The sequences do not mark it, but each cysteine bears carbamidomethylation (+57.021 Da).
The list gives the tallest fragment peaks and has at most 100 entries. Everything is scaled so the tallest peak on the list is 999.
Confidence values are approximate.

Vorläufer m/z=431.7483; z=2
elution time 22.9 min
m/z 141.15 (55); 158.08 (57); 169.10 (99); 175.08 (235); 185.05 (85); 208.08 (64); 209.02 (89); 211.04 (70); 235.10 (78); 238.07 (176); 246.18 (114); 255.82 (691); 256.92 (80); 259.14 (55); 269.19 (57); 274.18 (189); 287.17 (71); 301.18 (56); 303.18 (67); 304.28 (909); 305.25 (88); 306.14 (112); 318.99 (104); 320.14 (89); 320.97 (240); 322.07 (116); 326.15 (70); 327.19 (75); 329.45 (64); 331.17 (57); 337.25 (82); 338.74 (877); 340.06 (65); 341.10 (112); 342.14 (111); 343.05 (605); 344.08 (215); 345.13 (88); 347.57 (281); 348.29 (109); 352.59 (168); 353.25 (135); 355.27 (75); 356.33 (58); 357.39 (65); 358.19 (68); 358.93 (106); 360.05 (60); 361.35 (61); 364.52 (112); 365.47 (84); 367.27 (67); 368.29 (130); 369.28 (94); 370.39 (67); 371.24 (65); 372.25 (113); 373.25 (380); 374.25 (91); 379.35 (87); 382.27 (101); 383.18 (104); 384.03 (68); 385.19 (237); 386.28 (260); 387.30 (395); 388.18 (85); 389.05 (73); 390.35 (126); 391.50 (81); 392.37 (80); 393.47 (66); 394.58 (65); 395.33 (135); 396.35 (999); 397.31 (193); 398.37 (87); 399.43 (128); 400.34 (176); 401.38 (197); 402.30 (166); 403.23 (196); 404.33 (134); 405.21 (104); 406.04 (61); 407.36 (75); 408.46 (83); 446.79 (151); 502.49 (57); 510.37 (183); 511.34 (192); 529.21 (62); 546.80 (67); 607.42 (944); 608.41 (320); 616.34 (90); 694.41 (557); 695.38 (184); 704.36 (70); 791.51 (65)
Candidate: APSPHVVR - near certain, 99%
Matched intensity: 39%
Protein: Heterogeneous nuclear ribonucleoprotein H/F (TCDM_07178, V5BF44)
Taxon: Trypanosoma cruzi
Order not shown by the fragments: none
Peak annotations:
396.35: y(7)++
607.42: y(5)+
304.28: y(5)++
255.82: y(4)++
694.41: y(6)+
373.25: y(3)+
608.41: y(5)+ M+1
175.08: y(1)+
274.18: y(2)+
695.38: y(6)+ M+1
510.37: y(4)+
238.07: b(3)-H2O+
353.25: b(4)+
169.10: b(2)+
374.25: y(3)+ M+1
355.27: y(3)-H2O+
791.51: y(7)+
158.08: y(1)-NH3+
141.15: a(2)+

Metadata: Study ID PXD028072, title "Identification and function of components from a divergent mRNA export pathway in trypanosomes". Species: Trypanosoma cruzi Dm28c. Proteolytic enzyme: trypsin. Instrument: LTQ Orbitrap XL ETD. Fragment masses are of low resolution, good to about 0.5 m/z.